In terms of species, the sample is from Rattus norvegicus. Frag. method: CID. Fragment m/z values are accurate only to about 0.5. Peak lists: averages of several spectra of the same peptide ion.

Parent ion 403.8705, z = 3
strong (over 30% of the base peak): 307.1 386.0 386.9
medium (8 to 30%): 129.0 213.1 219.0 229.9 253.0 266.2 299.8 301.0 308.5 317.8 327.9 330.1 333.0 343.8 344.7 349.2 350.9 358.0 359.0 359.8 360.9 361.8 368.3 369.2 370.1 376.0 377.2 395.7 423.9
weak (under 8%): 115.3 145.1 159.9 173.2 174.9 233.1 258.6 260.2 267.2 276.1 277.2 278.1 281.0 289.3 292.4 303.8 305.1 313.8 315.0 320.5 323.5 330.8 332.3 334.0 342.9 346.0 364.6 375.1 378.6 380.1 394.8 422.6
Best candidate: TAGRPDGPGPER (high, 95%)
Modifications: none; Theoretical neutral mass: 1208.5898 Da; Intensity explained: 16%; Order not fixed by the main ion series: T1-A2, G3-R4, P5-D6, G7-R12
Interpreted peaks: 173.2 [b2], 299.8 [b6(2+)], 307.1 [y6(2+)], 386.0 [b4]